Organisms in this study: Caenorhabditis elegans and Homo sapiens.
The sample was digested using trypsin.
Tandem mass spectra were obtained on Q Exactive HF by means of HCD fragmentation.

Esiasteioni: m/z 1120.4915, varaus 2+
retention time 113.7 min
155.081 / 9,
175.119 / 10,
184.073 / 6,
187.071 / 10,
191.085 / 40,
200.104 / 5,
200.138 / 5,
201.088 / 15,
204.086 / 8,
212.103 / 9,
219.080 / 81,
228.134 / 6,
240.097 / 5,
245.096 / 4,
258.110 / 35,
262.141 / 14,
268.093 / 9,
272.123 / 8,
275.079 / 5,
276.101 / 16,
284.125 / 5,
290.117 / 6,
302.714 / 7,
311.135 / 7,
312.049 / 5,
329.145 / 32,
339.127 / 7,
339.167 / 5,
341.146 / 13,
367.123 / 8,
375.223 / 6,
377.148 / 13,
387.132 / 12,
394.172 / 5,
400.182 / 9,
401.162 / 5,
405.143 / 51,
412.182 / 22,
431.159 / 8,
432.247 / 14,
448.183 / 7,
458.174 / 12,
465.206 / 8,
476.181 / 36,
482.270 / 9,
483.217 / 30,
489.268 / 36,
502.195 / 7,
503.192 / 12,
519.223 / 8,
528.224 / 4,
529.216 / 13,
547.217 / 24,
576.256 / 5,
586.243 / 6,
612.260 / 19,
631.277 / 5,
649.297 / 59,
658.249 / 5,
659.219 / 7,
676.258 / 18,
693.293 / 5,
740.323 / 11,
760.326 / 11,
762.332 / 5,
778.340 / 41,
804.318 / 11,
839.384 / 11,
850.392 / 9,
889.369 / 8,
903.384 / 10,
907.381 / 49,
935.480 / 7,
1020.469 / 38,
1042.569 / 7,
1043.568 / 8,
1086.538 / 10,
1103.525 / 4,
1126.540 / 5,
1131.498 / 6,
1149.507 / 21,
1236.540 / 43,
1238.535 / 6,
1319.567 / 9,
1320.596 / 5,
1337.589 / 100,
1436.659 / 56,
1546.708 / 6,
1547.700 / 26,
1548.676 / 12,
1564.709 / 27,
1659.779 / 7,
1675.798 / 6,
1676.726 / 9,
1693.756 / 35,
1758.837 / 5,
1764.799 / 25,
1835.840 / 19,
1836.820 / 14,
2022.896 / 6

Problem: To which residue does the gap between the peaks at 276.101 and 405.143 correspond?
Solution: That is a gap of 129.042, so it matches glutamate (E) (residue mass 129.043).

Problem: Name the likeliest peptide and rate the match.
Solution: M[Oxidation]AGEAAEQVTSEIEEC[Carbamidomethyl]GGLDK
Reliability: secure
Other possibilities: n/a

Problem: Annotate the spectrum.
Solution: 262.141 = y2; 375.223 = y3; 432.247 = y4; 489.268 = y5; 649.297 = y6; 778.340 = y7; 907.381 = y8; 1020.469 = y9; 1149.507 = y10; 1236.540 = y11; 1337.589 = y12; 1436.659 = y13; 1564.709 = y14; 1693.756 = y15; 1764.799 = y16; 1835.840 = y17; 219.080 = b2; 276.101 = b3; 405.143 = b4; 476.181 = b5; 547.217 = b6; 676.258 = b7; 804.318 = b8; 903.384 = b9; 760.326 = y7-H2O; 889.369 = y8-H2O; 1131.498 = y10-H2O; 1319.567 = y12-H2O; 1546.708 = y14-H2O; 1547.700 = y14-NH3; 1676.726 = y15-NH3; 155.081 = b2-CH4SO; 212.103 = b3-CH4SO; 341.146 = b4-CH4SO; 387.132 = b4-H2O; 412.182 = b5-CH4SO; 458.174 = b5-H2O; 483.217 = b6-CH4SO; 612.260 = b7-CH4SO; 658.249 = b7-H2O; 740.323 = b8-CH4SO; 839.384 = b9-CH4SO; 191.085 = a2; 377.148 = a4; 448.183 = a5; 519.223 = a6; 187.071 = internal GE; 200.138 = internal QV-CO; 201.088 = internal EA; 228.134 = internal QV; 240.097 = internal EQ-H2O; 258.110 = internal EQ; 272.123 = internal EAA; 275.079 = internal C[Carbamidomethyl]GG; 311.135 = internal AEQ-H2O; 329.145 = internal AEQ; 400.182 = internal AAEQ

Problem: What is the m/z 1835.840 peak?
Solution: You are looking at y17 at m/z 1835.840, which corresponds to the last 17 residues (AAEQVTSEIEECGGLDK), charge 1+.

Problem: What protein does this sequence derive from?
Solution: Importin subunit alpha-3 (ima-3, Q19969, Caenorhabditis elegans), residues 434 to 454 (shared; other genes: 1).

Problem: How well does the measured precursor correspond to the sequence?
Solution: The theoretical m/z is 1120.4883, which gives an error of +2.9 ppm.